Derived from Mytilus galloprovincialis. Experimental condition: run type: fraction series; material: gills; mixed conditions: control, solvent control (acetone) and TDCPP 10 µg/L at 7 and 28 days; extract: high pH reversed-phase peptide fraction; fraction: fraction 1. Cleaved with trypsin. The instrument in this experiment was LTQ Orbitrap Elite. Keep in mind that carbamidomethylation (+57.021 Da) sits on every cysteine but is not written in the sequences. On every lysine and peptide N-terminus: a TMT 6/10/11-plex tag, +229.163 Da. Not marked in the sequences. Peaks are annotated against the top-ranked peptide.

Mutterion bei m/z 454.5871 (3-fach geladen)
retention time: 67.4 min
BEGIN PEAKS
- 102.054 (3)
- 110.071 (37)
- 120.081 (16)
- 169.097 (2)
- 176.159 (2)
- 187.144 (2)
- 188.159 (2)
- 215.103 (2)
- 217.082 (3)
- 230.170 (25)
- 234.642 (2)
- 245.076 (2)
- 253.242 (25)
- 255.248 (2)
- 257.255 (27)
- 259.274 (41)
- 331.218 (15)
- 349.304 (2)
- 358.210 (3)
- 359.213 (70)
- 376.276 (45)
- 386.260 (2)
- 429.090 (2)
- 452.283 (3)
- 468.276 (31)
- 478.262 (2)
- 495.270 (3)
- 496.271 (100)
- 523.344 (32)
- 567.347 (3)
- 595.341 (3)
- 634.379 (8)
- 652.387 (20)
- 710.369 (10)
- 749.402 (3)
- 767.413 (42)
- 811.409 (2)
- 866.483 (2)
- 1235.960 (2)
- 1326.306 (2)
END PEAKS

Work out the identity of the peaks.
  376.276 y1 +K
  523.344 y2 +F
  652.387 y3 +E
  767.413 y4 +D
  866.483 y5 +V
  359.213 b1 +E
  496.271 b2 +H
  595.341 b3 +V
  710.369 b4 +D
  634.379 y3-H2O
  749.402 y4-H2O
  478.262 b2-H2O
  331.218 a1
  468.276 a2
  567.347 a3
  215.103 int VD
  217.082 int DE-CO
  245.076 int DE
  102.054 imm(E)
  110.071 imm(H)
  120.081 imm(F)
  230.170 tag ion

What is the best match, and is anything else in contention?
EHVDEFK
Conf.: almost certain